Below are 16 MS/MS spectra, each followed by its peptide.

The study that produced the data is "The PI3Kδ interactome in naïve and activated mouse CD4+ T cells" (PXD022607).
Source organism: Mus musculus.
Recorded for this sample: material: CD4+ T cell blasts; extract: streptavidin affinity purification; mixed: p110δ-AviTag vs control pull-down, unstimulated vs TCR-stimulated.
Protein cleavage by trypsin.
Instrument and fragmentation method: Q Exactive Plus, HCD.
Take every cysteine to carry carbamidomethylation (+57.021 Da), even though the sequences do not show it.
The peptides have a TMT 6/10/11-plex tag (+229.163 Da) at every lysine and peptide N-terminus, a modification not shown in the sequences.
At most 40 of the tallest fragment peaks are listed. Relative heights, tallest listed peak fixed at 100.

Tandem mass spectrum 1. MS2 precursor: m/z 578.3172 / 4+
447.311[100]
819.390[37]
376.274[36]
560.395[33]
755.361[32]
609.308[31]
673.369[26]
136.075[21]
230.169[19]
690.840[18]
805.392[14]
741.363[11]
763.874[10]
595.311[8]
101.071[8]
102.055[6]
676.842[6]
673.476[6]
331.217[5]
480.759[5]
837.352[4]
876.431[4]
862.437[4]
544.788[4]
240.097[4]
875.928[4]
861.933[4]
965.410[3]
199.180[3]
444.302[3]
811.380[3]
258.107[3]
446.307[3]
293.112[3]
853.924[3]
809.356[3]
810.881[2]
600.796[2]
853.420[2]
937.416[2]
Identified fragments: 376.27 is y(1) +K, 447.31 is y(2) +A, 560.40 is y(3) +I, 673.48 is y(4) +L, 331.22 is b(1) +T, 444.30 is b(2) +L, 673.37 is b(4) +ND, 480.76 is b(6)^2 +MR, 544.79 is b(7)^2 +Q, 609.31 is b(8)^2 +E, 690.84 is b(9)^2 +Y, 755.36 is b(10)^2 +E, 819.39 is b(11)^2 +Q, 875.93 is b(12)^2 +L, 600.80 is b(8)-NH3^2, 810.88 is b(11)-NH3^2, 240.10 is internal QE-H2O, 258.11 is internal QE, 293.11 is internal EY, 101.07 is imm(Q), 102.06 is imm(E), 136.08 is imm(Y), 230.17 is cleaved tag, 811.38 is b(11)-NH3^2 M+1, 876.43 is b(12)^2 M+1
Possible sequences:
1. TLNDMRQEYEQLIAK (confidence 99%)
Precursor error: -2.5 ppm; Bonds covered: 12 of 14; Neutral mass: 2309.240 Da

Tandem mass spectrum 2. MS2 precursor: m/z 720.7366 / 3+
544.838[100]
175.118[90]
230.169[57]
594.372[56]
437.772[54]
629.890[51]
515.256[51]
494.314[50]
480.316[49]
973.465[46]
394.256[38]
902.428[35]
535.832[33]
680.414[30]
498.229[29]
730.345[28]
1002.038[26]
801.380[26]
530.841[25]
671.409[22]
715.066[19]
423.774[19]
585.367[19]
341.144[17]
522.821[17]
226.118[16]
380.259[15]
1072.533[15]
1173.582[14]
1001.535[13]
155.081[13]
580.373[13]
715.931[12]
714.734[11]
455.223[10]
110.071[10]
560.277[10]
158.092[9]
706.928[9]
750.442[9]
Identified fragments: 175.12 is y(1) +R, 515.26 is y(5), 730.35 is y(7) +SQ, 801.38 is y(8) +A, 902.43 is y(9) +T, 973.47 is y(10) +A, 1072.53 is y(11) +V, 1173.58 is y(12) +T, 394.26 is b(3)^2 +AKE, 437.77 is b(4)^2 +S, 494.31 is b(5)^2 +L, 544.84 is b(6)^2 +T, 594.37 is b(7)^2 +V, 629.89 is b(8)^2 +A, 680.41 is b(9)^2 +T, 715.93 is b(10)^2 +A, 158.09 is y(1)-NH3, 498.23 is y(5)-NH3, 535.83 is b(6)-H2O^2, 585.37 is b(7)-H2O^2, 671.41 is b(9)-H2O^2, 706.93 is b(10)-H2O^2, 750.44 is b(11)-H2O^2, 714.73 is precursor-H2O^3, 715.07 is precursor-NH3^3, 155.08 is internal PG, 226.12 is internal QP, 341.14 is internal PGAD, 230.17 is cleaved tag
Possible sequences:
1. AKESLTVATASQPGADR (confidence 99%)
Precursor error: -3.3 ppm; Bonds covered: 10 of 16; Neutral mass: 2159.188 Da

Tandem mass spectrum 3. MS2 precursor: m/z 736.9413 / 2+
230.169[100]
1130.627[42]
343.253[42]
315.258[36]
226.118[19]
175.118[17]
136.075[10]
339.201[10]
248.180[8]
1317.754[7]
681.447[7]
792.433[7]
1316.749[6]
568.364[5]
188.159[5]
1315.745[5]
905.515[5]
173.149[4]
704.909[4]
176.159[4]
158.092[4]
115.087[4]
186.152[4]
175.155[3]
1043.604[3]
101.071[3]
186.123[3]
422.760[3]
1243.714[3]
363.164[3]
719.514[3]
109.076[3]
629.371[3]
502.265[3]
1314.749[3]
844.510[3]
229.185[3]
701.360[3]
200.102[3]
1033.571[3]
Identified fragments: 175.12 is y(1) +R, 629.37 is y(6), 792.43 is y(7) +Y, 905.52 is y(8) +I, 1033.57 is y(9) +Q, 1130.63 is y(10) +P, 343.25 is b(1) +L, 568.36 is b(3) +PQ, 681.45 is b(4) +I, 844.51 is b(5) +Y, 1043.60 is b(7) +AQ, 158.09 is y(1)-NH3, 315.26 is a(1), 200.10 is internal AQ, 226.12 is internal PQ, 339.20 is internal PQI, 363.16 is internal YAQ, 502.27 is internal PQIY, 701.36 is internal PQIYAQ, 101.07 is imm(Q), 136.08 is imm(Y), 230.17 is cleaved tag
Possible sequences:
1. LPQIYAQLAAR (confidence 99%)
Precursor error: -2.3 ppm; Bonds covered: 7 of 10; Neutral mass: 1471.868 Da

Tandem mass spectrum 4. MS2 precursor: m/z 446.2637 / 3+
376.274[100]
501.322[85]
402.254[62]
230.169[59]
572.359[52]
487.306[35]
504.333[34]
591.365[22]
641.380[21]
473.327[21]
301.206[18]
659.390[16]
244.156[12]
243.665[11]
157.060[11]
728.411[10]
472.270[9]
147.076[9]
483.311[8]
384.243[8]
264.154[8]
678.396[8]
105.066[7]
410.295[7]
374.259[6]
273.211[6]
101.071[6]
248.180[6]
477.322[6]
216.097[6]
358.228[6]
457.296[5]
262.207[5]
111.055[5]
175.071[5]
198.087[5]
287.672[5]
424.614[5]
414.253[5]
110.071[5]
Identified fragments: 376.27 is y(1) +K, 504.33 is y(2) +Q, 591.37 is y(3) +S, 678.40 is y(4) +S, 301.21 is b(1) +A, 402.25 is b(2) +T, 501.32 is b(3) +V, 572.36 is b(4) +A, 659.39 is b(5) +S, 487.31 is y(2)-NH3, 244.16 is y(2)-NH3^2, 287.67 is y(3)-NH3^2, 384.24 is b(2)-H2O, 483.31 is b(3)-H2O, 641.38 is b(5)-H2O, 728.41 is b(6)-H2O, 273.21 is a(1), 374.26 is a(2), 473.33 is a(3), 147.08 is internal SS-CO, 157.06 is internal SS-H2O, 175.07 is internal SS, 198.09 is internal SQ-H2O, 216.10 is internal SQ, 101.07 is imm(Q), 230.17 is cleaved tag
Possible sequences:
1. ATVASSSQK (confidence 99%)
Precursor error: -5.3 ppm; Bonds covered: 8 of 8; Neutral mass: 1335.769 Da

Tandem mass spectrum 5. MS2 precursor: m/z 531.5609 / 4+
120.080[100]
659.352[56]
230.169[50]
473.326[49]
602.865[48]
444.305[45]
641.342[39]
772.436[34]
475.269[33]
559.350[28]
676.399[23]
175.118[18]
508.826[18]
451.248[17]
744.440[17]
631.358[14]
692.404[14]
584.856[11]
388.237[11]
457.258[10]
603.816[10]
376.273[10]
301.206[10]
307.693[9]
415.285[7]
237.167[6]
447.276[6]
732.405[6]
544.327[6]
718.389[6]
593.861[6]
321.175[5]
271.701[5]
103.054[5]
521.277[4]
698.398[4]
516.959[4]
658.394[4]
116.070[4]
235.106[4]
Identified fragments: 376.27 is y(1) +K, 473.33 is y(2) +P, 237.17 is y(2)^2, 444.31 is y(4)^2 +GK, 508.83 is y(5)^2 +E, 559.35 is y(6)^2 +T, 602.87 is y(7)^2 +S, 676.40 is y(8)^2 +F, 301.21 is b(1) +A, 388.24 is b(2) +S, 475.27 is b(3) +S, 659.35 is b(5) +PS, 772.44 is b(6) +L, 593.86 is y(7)-H2O^2, 457.26 is b(3)-H2O, 641.34 is b(5)-H2O, 447.28 is a(3), 631.36 is a(5), 744.44 is a(6), 235.11 is internal FS, 415.29 is internal GK, 544.33 is internal EGK, 120.08 is imm(F), 230.17 is cleaved tag
Possible sequences:
1. ASSPSLFSTEGKPK (confidence 99%)
Precursor error: -4.6 ppm; Bonds covered: 11 of 13; Neutral mass: 2122.214 Da

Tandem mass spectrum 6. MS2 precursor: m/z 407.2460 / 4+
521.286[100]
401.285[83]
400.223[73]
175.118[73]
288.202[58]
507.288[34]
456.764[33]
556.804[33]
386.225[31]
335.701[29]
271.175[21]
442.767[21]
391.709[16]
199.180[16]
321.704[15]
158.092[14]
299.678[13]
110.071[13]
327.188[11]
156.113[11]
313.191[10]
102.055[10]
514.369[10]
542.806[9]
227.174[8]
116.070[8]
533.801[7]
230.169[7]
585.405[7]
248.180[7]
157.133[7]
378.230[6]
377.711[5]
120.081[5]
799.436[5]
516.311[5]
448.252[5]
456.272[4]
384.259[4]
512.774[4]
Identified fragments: 175.12 is y(1) +R, 288.20 is y(2) +L, 401.29 is y(3) +I, 514.37 is y(4) +I, 585.41 is y(5) +A, 335.70 is b(3)^2 +RFH, 799.44 is b(4) +E, 400.22 is b(4)^2, 456.76 is b(5)^2 +L, 521.29 is b(6)^2 +E, 556.80 is b(7)^2 +A, 158.09 is y(1)-NH3, 271.18 is y(2)-NH3, 384.26 is y(3)-NH3, 516.31 is b(2)-NH3, 327.19 is b(3)-NH3^2, 391.71 is b(4)-NH3^2, 448.25 is b(5)-NH3^2, 512.77 is b(6)-NH3^2, 199.18 is internal II-CO, 227.17 is internal II, 102.06 is imm(E), 110.07 is imm(H), 120.08 is imm(F), 230.17 is cleaved tag
Possible sequences:
1. RFHELEAIILR (confidence 99%)
Precursor error: -4.1 ppm; Bonds covered: 8 of 10; Neutral mass: 1624.955 Da

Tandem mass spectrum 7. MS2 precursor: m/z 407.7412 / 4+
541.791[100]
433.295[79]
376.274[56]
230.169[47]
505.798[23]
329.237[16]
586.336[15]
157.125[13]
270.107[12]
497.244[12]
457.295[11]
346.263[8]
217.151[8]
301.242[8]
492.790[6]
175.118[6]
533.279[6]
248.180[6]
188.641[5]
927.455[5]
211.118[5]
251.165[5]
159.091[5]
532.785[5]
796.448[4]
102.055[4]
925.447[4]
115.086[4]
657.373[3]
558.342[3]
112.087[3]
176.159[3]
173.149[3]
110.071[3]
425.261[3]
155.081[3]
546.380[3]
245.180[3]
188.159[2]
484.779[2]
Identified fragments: 376.27 is y(1) +K, 188.64 is y(1)^2, 433.30 is y(2) +G, 217.15 is y(2)^2, 546.38 is y(3) +L, 329.24 is b(1) +V, 457.30 is b(2) +Q, 586.34 is b(3) +E, 657.37 is b(4) +A, 541.79 is b(8)^2, 796.45 is b(5)-NH3, 532.79 is b(8)-H2O^2, 533.28 is b(8)-NH3^2, 301.24 is a(1), 558.34 is a(3), 155.08 is internal PG, 270.11 is internal PGD, 102.06 is imm(E), 112.09 is imm(R-NH3), 230.17 is cleaved tag
Possible sequences:
1. VQEARPGDLGK (confidence 99%)
Precursor error: -6.3 ppm; Bonds covered: 7 of 10; Neutral mass: 1626.936 Da

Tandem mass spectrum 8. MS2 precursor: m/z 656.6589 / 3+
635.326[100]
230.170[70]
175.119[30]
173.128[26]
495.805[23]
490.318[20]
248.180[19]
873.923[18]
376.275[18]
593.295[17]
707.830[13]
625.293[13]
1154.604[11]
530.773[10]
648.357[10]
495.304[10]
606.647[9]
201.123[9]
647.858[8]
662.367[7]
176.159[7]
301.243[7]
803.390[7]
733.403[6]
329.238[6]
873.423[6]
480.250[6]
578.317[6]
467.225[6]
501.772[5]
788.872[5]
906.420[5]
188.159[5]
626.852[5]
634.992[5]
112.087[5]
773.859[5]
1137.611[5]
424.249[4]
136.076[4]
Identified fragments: 376.28 is y(1) +K, 490.32 is y(2) +N, 662.37 is y(4) +GD, 733.40 is y(5) +A, 329.24 is b(1) +V, 803.39 is b(5), 480.25 is b(6)^2 +R, 301.24 is a(1), 635.33 is precursor-CH4SO^3, 112.09 is imm(R-NH3), 230.17 is cleaved tag
Possible sequences:
1. VCQGEREM(+15.99)AGDNK (confidence 90%)
Precursor error: -2.9 ppm; Bonds covered: 7 of 12; Neutral mass: 1966.955 Da

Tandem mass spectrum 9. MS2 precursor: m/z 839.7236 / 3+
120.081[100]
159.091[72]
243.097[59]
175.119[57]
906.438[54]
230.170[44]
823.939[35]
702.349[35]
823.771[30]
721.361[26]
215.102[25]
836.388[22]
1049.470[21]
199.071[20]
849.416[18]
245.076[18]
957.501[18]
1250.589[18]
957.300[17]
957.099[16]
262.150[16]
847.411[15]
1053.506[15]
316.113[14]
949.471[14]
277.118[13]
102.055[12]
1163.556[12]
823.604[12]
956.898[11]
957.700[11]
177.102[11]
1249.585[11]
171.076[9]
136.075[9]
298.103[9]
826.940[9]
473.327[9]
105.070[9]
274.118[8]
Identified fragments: 175.12 is y(1) +R, 262.15 is y(2) +S, 721.36 is y(6), 836.39 is y(7) +D, 949.47 is y(8) +L, 702.35 is b(4), 849.42 is b(5) +F, 906.44 is b(6) +G, 1053.51 is b(7) +F, 245.08 is internal ED, 274.12 is internal SW, 277.12 is internal FE, 298.10 is internal EAD-H2O, 316.11 is internal EAD, 102.06 is imm(E), 120.08 is imm(F), 159.09 is imm(W), 230.17 is cleaved tag
Possible sequences:
1. VEEDFGFEADEALDSSWVSR (confidence 90%)
Precursor error: -2.2 ppm; Bonds covered: 9 of 19; Neutral mass: 2516.149 Da

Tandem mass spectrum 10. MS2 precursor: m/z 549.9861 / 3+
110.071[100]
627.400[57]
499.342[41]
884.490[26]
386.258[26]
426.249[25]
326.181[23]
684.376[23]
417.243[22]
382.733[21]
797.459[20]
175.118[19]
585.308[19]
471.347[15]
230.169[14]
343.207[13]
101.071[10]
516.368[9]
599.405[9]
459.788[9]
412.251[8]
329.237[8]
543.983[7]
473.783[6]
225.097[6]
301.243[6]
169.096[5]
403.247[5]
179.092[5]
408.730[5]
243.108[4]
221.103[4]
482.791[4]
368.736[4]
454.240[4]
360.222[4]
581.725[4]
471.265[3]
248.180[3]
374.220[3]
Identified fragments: 175.12 is y(1) +R, 343.21 is y(3) +PA, 471.27 is y(4) +Q, 585.31 is y(5) +N, 684.38 is y(6) +V, 797.46 is y(7) +L, 884.49 is y(8) +S, 329.24 is b(1) +V, 386.26 is b(2) +G, 499.34 is b(3) +I, 627.40 is b(4) +Q, 382.73 is b(5)^2 +H, 426.25 is b(6)^2 +S, 482.79 is b(7)^2 +L, 326.18 is y(3)-NH3, 454.24 is y(4)-NH3, 374.22 is b(5)-NH3^2, 417.24 is b(6)-H2O^2, 473.78 is b(7)-H2O^2, 301.24 is a(1), 471.35 is a(3), 599.41 is a(4), 543.98 is precursor-H2O^3, 169.10 is internal PA, 225.10 is internal HS, 243.11 is internal NQ, 101.07 is imm(Q), 110.07 is imm(H), 230.17 is cleaved tag
Possible sequences:
1. VGIQHSLVNQPAR (confidence 99%)
Precursor error: -3.3 ppm; Bonds covered: 11 of 12; Neutral mass: 1646.936 Da

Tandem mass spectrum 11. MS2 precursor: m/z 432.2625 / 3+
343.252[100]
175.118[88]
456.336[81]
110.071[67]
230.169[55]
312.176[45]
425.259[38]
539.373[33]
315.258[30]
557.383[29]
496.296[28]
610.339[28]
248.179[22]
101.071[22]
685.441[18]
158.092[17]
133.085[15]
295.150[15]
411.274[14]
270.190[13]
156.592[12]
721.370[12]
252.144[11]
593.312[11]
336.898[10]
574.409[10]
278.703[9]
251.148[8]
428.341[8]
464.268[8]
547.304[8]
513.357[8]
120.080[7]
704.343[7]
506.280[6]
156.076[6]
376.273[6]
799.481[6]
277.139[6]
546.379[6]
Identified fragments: 175.12 is y(1) +R, 312.18 is y(2) +H, 156.59 is y(2)^2, 425.26 is y(3) +L, 496.30 is y(4) +A, 610.34 is y(5) +N, 343.25 is b(1) +I, 456.34 is b(2) +I, 557.38 is b(3) +T, 685.44 is b(4) +Q, 799.48 is b(5) +N, 158.09 is y(1)-NH3, 295.15 is y(2)-NH3, 593.31 is y(5)-NH3, 721.37 is y(6)-NH3, 539.37 is b(3)-H2O, 315.26 is a(1), 428.34 is a(2), 251.15 is internal LH, 101.07 is imm(Q), 110.07 is imm(H), 230.17 is cleaved tag
Possible sequences:
1. IITQNALHR (confidence 99%)
Precursor error: -4.9 ppm; Bonds covered: 8 of 8; Neutral mass: 1293.766 Da

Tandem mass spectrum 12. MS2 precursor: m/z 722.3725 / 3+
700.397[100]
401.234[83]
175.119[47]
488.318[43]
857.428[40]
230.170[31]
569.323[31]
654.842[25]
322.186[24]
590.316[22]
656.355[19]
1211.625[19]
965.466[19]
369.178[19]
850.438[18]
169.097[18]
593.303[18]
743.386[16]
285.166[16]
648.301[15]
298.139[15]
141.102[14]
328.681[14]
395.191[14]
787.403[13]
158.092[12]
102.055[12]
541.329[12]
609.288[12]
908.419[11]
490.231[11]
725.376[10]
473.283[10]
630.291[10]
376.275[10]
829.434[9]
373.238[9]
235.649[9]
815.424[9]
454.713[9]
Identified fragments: 175.12 is y(1) +R, 488.32 is y(4) +TVL, 700.40 is y(6) +PD, 815.42 is y(7) +D, 1211.63 is y(11), 654.84 is y(12)^2 +P, 401.23 is b(2) +GN, 569.32 is b(4) +PA, 656.36 is b(5) +S, 743.39 is b(6) +S, 857.43 is b(7) +N, 158.09 is y(1)-NH3, 725.38 is b(6)-H2O, 373.24 is a(2), 541.33 is a(4), 829.43 is a(7), 141.10 is internal PA-CO, 169.10 is internal PA, 298.14 is internal PAE, 395.19 is internal PPAE, 609.29 is internal PPAEVD, 102.06 is imm(E), 230.17 is cleaved tag
Possible sequences:
1. GNPASSNPPAEVDPDTVLR (confidence 99%)
Precursor error: -0.3 ppm; Bonds covered: 10 of 18; Neutral mass: 2164.096 Da

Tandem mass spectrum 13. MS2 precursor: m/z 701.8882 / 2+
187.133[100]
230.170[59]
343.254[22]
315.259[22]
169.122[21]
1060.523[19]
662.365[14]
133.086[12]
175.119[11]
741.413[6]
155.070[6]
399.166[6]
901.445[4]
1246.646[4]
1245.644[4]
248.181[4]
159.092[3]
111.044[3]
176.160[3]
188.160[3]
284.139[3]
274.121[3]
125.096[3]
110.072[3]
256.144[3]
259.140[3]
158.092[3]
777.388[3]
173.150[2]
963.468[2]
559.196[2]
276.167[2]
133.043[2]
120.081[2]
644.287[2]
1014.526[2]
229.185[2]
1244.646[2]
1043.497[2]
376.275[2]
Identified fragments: 175.12 is y(1) +R, 276.17 is y(2) +T, 662.37 is y(5) +CLL, 777.39 is y(6) +D, 963.47 is y(7) +W, 1060.52 is y(8) +P, 343.25 is b(1) +L, 741.41 is b(4) +PWD, 901.45 is b(5) +C, 1014.53 is b(6) +L, 158.09 is y(1)-NH3, 259.14 is y(2)-NH3, 1043.50 is y(8)-NH3, 315.26 is a(1), 399.17 is internal PWD, 559.20 is internal PWDC, 133.04 is imm(C(cam)), 159.09 is imm(W), 230.17 is cleaved tag
Possible sequences:
1. LPWDCLLTR (confidence 99%)
Precursor error: -1.6 ppm; Bonds covered: 8 of 8; Neutral mass: 1401.762 Da

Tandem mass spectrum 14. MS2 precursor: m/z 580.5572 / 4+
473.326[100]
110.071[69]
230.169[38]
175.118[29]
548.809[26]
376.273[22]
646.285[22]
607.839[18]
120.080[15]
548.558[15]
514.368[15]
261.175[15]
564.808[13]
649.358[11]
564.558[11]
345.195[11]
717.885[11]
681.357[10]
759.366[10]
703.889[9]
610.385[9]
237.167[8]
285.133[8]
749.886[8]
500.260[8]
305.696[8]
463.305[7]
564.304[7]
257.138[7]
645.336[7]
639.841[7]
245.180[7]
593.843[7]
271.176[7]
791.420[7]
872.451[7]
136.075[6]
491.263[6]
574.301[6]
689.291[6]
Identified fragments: 376.27 is y(1) +K, 473.33 is y(2) +P, 237.17 is y(2)^2, 610.39 is y(3) +H, 305.70 is y(3)^2, 345.20 is b(1) +D, 574.30 is b(3) +TQ, 645.34 is b(4) +A, 639.84 is b(7)^2 +M(+15.99)KE, 564.56 is precursor-CH4SO^4, 257.14 is internal HF-CO, 285.13 is internal HF, 110.07 is imm(H), 120.08 is imm(F), 230.17 is cleaved tag, 564.81 is precursor-CH4SO^4 M+1
Possible sequences:
1. DTQAM(+15.99)KEM(+15.99)HFHPK (confidence 99%)
Precursor error: -5.3 ppm; Bonds covered: 7 of 12; Neutral mass: 2318.200 Da

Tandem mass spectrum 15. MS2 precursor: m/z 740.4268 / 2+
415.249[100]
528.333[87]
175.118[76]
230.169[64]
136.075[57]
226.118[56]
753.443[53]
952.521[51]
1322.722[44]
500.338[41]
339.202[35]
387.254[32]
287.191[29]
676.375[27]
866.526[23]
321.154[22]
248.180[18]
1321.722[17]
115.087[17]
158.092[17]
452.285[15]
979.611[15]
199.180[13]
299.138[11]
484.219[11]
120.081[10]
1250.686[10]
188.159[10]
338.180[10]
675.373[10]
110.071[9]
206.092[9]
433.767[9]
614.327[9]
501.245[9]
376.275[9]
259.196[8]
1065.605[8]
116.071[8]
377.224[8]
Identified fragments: 175.12 is y(1) +R, 338.18 is y(2) +Y, 501.25 is y(3) +Y, 614.33 is y(4) +L, 952.52 is y(7) +PQI, 1065.61 is y(8) +I, 287.19 is b(1) +G, 415.25 is b(2) +Q, 528.33 is b(3) +I, 753.44 is b(5) +PQ, 866.53 is b(6) +I, 979.61 is b(7) +L, 158.09 is y(1)-NH3, 321.15 is y(2)-NH3, 484.22 is y(3)-NH3, 259.20 is a(1), 387.25 is a(2), 500.34 is a(3), 226.12 is internal PQ, 339.20 is internal QIP, 452.29 is internal IPQI, 136.08 is imm(Y), 230.17 is cleaved tag
Possible sequences:
1. GQIPQILYYR (confidence 99%)
Precursor error: -3.9 ppm; Bonds covered: 8 of 9; Neutral mass: 1478.839 Da

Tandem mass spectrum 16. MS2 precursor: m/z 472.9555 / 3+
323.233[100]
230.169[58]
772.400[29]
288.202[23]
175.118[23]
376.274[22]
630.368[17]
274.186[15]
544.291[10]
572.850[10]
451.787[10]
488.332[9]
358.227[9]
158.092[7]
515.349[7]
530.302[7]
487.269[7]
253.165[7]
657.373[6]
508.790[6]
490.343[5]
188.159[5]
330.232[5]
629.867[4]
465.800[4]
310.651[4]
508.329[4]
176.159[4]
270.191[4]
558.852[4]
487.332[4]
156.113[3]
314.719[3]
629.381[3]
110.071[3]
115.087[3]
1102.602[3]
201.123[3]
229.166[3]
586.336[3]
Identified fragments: 376.27 is y(1) +K, 323.23 is y(3)^2 +LR, 465.80 is y(6)^2 +VAD, 358.23 is b(1) +Q, 487.27 is b(2) +E, 586.34 is b(3) +V, 657.37 is b(4) +A, 772.40 is b(5) +D, 515.35 is y(2)-NH3, 314.72 is y(3)-NH3^2, 330.23 is a(1), 629.38 is a(4), 270.19 is internal LR, 230.17 is cleaved tag
Possible sequences:
1. QEVADLRK (confidence 99%)
Precursor error: -3.9 ppm; Bonds covered: 6 of 7; Neutral mass: 1415.845 Da